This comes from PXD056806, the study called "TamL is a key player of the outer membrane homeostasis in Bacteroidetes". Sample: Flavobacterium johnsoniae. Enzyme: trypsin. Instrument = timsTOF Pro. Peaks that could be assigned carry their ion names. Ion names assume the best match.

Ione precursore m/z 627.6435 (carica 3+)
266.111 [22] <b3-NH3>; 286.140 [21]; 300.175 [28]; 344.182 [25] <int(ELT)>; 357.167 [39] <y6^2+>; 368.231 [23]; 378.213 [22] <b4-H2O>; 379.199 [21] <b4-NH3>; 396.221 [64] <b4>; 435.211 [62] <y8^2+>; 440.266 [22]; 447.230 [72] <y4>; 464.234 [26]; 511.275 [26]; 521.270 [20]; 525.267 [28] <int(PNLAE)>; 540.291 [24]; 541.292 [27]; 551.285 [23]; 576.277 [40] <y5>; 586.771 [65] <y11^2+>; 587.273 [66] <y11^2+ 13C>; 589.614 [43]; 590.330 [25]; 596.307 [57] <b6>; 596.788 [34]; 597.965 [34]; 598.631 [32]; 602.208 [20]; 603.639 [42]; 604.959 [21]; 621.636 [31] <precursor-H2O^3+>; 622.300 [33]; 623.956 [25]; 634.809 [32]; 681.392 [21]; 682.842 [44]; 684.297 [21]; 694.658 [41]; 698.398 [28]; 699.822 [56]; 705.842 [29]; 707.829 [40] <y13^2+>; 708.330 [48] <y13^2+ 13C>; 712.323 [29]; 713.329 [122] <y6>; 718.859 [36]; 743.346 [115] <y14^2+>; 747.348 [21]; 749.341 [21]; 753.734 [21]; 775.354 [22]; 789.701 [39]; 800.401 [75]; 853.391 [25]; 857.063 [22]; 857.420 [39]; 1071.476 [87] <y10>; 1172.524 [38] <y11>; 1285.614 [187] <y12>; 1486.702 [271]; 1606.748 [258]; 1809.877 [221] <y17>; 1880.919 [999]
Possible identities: {"APNLAELTSN[+0.9840]GVHEGTNR": "95%"}
Precursor error: +3.3 ppm; Bond coverage: 10 of 17; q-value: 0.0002; Measured neutral mass: 1879.909 Da; Order not shown by the fragments: P2-L4, S9-N10, G11-V12, G15-R18